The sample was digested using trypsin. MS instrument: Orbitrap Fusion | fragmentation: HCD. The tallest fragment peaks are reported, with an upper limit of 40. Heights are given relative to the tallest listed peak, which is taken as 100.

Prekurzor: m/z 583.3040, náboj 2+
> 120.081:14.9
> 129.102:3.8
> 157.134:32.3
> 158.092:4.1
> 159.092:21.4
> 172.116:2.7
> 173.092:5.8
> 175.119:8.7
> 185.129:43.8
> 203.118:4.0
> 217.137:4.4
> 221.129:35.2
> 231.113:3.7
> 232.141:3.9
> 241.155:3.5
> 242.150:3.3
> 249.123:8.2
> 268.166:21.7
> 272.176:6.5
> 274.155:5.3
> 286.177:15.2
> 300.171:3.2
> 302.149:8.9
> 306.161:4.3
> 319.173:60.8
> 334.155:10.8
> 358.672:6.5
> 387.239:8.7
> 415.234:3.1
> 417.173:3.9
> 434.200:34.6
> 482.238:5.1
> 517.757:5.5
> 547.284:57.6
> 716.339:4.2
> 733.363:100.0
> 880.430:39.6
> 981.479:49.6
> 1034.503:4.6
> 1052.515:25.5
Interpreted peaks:
| m/z | ion |
|---|---|
| 175.119 | y1 +R |
| 232.141 | y2 +G |
| 319.173 | y3 +S |
| 434.200 | y4 +D |
| 547.284 | y5 +I |
| 733.363 | y6 +W |
| 880.430 | y7 +F |
| 981.479 | y8 +T |
| 1052.515 | y9 +A |
| 185.129 | b2 +IA |
| 286.177 | b3 +T |
| 158.092 | y1-NH3 |
| 302.149 | y3-NH3 |
| 417.173 | y4-NH3 |
| 716.339 | y6-NH3 |
| 358.672 | y6-NH3^2 |
| 482.238 | y8-H2O^2 |
| 1034.503 | y9-H2O |
| 517.757 | y9-H2O^2 |
| 268.166 | b3-H2O |
| 415.234 | b4-H2O |
| 157.134 | a2 |
| 173.092 | int AT |
| 221.129 | int TF-CO |
| 231.113 | int TF-H2O |
| 249.123 | int TF |
| 272.176 | int WI-CO |
| 300.171 | int WI |
| 306.161 | int FW-CO |
| 334.155 | int FW |
| 120.081 | F immonium |
| 159.092 | W immonium |
Best hit: IATFWIDSGR
Match confidence: 0.99
Formula: C54H80N14O15 | Theoretical neutral mass: 1164.5928 Da | Error: +0.6 ppm | Share of listed intensity explained: 95% | Bond coverage: 9 of 9 | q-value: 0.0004